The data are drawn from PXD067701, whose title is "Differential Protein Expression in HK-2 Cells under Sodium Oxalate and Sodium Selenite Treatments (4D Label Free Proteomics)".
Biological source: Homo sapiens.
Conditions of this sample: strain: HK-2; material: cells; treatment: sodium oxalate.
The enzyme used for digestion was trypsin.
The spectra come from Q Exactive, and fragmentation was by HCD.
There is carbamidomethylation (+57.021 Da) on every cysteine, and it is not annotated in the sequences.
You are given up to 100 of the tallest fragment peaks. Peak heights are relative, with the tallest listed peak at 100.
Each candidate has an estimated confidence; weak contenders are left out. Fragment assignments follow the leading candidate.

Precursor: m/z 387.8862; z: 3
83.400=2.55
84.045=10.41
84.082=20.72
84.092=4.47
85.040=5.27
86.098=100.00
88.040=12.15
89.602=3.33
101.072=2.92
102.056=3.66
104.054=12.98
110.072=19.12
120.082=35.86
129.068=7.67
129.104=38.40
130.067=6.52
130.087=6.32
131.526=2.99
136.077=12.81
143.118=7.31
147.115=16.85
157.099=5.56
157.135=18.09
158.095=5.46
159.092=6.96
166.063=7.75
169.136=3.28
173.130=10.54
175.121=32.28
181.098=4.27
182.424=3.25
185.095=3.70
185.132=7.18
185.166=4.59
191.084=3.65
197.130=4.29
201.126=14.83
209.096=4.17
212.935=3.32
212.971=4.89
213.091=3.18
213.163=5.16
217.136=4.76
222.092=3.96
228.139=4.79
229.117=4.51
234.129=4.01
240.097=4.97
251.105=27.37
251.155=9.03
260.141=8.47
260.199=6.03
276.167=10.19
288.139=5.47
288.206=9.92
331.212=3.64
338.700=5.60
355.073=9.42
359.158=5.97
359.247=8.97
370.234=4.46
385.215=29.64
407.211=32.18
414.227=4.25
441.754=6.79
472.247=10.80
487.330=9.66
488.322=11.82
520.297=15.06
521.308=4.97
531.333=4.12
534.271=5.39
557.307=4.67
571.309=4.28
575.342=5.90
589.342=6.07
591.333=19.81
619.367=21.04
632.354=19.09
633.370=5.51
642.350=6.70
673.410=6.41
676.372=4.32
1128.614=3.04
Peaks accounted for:
| m/z | ion |
|---|---|
| 175.121 | y1+ +R |
| 276.167 | y2+ +T |
| 407.211 | y3+ +M |
| 520.297 | y4+ +L |
| 591.333 | y5+ +A |
| 359.158 | b3+ +DKD |
| 472.247 | b4+ +I |
| 571.309 | b5+ +V |
| 642.350 | b6+ +A |
| 158.095 | y1-NH3+ |
| 88.040 | a1+ |
| 84.082 | immonium K-NH3 |
| 86.098 | immonium L/I |
| 104.054 | immonium M |
Call: DKDIVALMTR
How sure: 99%
Error: +12.4 ppm
Matched intensity: 33%
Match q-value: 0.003
Protein: DNA topoisomerase 2-beta (TOP2B, Q02880)
Organism: Homo sapiens
Neutral mass: 1160.637 Da
Stretches of unproven order: D1-D3